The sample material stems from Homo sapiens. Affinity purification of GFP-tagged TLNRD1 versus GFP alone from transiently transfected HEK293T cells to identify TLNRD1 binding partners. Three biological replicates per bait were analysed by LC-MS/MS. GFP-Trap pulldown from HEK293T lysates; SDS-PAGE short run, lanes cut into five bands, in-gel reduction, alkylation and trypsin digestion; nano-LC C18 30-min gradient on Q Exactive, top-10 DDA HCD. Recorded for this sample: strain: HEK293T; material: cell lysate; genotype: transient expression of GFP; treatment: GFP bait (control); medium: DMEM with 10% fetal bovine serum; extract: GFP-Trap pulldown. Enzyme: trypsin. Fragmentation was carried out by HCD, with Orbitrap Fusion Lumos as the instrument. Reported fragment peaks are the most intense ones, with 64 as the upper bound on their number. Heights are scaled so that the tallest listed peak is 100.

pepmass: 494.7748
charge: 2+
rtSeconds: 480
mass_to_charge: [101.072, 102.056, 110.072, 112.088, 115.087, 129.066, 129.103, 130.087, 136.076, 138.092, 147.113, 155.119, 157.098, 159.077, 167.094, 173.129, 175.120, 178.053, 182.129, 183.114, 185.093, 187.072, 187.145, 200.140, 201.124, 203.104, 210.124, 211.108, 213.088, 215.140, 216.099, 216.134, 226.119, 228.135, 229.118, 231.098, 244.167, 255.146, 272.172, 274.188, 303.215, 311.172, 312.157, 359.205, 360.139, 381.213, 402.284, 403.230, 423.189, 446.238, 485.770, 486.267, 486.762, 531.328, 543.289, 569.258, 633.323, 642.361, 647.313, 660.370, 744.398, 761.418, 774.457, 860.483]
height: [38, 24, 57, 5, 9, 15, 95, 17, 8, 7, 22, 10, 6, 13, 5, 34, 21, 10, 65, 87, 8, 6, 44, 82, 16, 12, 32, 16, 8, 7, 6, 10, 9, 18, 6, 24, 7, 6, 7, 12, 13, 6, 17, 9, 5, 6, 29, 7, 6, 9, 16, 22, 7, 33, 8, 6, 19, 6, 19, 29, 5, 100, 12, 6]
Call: QVTEEVRK, 99%
Mods: none
Molecular formula: C41H73N13O15
Monoisotopic mass: 987.5349 Da
Precursor error: +0.1 ppm
Matched intensity: 65%
Stretches of unproven order: none
Ions assigned:
mz,ion
147.113,y1+
303.215,y2+
402.284,y3+
531.328,y4+
660.370,y5+
761.418,y6+
381.213,y6++
860.483,y7+
228.135,b2+
129.103,y1-H2O+
130.087,y1-NH3+
642.361,y5-H2O+
744.398,y6-NH3+
210.124,b2-H2O+
211.108,b2-NH3+
311.172,b3-H2O+
312.157,b3-NH3+
569.258,b5-H2O+
101.072,a1+
200.140,a2+
485.770,prec-H2O++
486.267,prec-NH3++
173.129,internal VT-CO
183.114,internal VT-H2O
201.124,internal VT
203.104,internal TE-CO
213.088,internal TE-H2O
229.118,internal EV
231.098,internal TE
360.139,internal TEE
102.056,immonium E
112.088,immonium R-NH3